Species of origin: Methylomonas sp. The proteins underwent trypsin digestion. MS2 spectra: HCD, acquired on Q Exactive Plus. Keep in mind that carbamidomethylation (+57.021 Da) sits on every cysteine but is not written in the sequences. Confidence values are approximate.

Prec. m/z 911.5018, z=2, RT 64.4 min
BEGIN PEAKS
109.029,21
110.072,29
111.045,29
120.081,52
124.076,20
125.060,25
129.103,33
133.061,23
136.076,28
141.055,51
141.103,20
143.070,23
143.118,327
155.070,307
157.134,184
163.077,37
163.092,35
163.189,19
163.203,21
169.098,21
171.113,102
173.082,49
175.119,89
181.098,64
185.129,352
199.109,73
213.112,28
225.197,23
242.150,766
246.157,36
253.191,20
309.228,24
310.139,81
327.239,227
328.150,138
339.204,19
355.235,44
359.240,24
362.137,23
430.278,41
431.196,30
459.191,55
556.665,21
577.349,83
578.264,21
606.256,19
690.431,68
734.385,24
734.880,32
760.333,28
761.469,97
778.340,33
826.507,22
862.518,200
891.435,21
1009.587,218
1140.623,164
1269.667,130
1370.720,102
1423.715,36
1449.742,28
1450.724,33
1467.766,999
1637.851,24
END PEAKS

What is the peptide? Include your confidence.
ALGIPTEMFTAIFALAR - 99%

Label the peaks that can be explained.
175.119 -> y1, 246.157 -> y2, 359.240 -> y3, 430.278 -> y4, 577.349 -> y5, 690.431 -> y6, 761.469 -> y7, 862.518 -> y8, 1009.587 -> y9, 1140.623 -> y10, 1269.667 -> y11, 1370.720 -> y12, 1467.766 -> y13, 734.385 -> y13^2+, 185.129 -> b2, 242.150 -> b3, 355.235 -> b4, 157.134 -> a2, 327.239 -> a4, 143.118 -> internal-LG-28, 171.113 -> internal-LG, 181.098 -> internal-PT-18, 199.109 -> internal-PT, 310.139 -> internal-PTE-18, 328.150 -> internal-PTE, 362.137 -> internal-TEM, 459.191 -> internal-PTEM, 606.256 -> internal-PTEMF, 120.081 -> imm F, 734.880 -> y13^2+ isotope